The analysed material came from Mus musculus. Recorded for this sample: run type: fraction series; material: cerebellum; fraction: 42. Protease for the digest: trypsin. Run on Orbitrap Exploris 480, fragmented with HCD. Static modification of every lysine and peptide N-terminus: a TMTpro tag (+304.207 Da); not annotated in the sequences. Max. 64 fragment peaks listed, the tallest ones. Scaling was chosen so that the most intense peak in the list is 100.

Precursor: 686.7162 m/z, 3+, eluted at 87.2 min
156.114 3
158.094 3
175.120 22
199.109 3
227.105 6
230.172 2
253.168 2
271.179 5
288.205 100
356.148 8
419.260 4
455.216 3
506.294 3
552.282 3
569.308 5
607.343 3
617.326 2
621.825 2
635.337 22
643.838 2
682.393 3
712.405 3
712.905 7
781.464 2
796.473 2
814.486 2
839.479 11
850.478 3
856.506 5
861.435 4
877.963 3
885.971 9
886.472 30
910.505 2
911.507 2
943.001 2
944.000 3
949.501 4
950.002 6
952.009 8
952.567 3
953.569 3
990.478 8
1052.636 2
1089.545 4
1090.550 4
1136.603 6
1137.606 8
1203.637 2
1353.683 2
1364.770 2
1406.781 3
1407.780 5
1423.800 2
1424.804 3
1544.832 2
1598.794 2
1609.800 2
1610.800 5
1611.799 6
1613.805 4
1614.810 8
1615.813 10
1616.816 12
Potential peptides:
  NSEPEEVIPSRLDIR 99%
Mods: only the fixed ones; Elemental formula: C82[13C]7H149N23[15N]2O30; Calculated monoisotopic mass: 2057.1078 Da; Error: +9.2 ppm; Explained intensity: 60%; Backbone bonds with an ion: 9 of 14; Protein match: Tyrosine--tRNA ligase, cytoplasmic (Yars1, Q91WQ3); Protein positions: 357-371; Observed mass: 2057.127 Da; Order taken from the database: P4-E5, P9-D13
Identified fragments:
y1-NH3	158.094
y1	175.120
internal-EP-CO	199.109
internal-EP	227.105
y2-NH3	271.179
y2	288.205
internal-EPE	356.148
b1	419.260
internal-PEEV	455.216
b2	506.294
internal-PSRLD	569.308
a3	607.343
b3-H2O	617.326
b3	635.337
internal-PSRLDI	682.393
y12^2	712.405
y7-NH3	839.479
y7	856.506
b5	861.435
b13^2	885.971
y8-NH3	952.567
y8-NH3+i	953.569
b6	990.478
b7	1089.545
b7+i	1090.550
y12-NH3	1406.781
y12-NH3+i	1407.780
y12	1423.800